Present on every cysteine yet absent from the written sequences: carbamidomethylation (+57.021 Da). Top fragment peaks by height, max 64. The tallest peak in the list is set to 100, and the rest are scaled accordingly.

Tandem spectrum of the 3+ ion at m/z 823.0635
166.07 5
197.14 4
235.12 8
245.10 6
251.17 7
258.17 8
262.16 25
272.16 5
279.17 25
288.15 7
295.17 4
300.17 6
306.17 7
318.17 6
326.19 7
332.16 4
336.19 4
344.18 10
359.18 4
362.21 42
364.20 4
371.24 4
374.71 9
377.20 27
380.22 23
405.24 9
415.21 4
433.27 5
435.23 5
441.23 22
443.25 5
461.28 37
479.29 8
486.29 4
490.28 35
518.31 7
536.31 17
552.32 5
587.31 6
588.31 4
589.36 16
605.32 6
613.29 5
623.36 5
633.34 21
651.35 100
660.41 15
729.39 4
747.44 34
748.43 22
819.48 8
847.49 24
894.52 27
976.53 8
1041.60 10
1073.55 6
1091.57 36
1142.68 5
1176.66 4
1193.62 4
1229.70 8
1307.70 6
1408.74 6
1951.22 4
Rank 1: (fo)-HITVGDPVEDFSTFFSAVIDDK
Confidence: 0.90
PTMs: formylation on the N-terminus
Share of listed intensity explained: 75%
Backbone bonds with an ion: 18 of 21
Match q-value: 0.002
From protein: L-glutamate gamma-semialdehyde dehydrogenase (ALDH4A1, A0A671VPN3)
Position in protein: 155-176
Species: Sparus aurata
Observed mass: 2466.169 Da
Order not fixed by the main ion series: P7-V8, S12-T13, D21-K22
Fragment ions:
ion	m/z
b1+	166.07
y2-NH3+	245.10
a2+	251.17
y2+	262.16
b2+	279.17
y5++	295.17
b6++	326.19
y3-H2O+	359.18
b3-H2O+	362.21
y3+	377.20
b3+	380.22
b4-H2O+	461.28
b4+	479.29
y4+	490.28
b5-H2O+	518.31
b5+	536.31
y5+	589.36
a6+	623.36
b6-H2O+	633.34
b6+	651.35
y6+	660.41
y7-H2O+	729.39
y7+	747.44
a8+	819.48
b8+	847.49
y8+	894.52
b9+	976.53
y9+	1041.60
b10-H2O+	1073.55
b10+	1091.57
y11+	1229.70
b12-H2O+	1307.70
b13-H2O+	1408.74

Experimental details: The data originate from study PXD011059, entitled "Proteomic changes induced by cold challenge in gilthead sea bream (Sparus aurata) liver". The specimen is from Sparus aurata. The digestion used trypsin. Instrument | Q-Tof Ultima. Fragment m/z values are accurate only to about 0.5.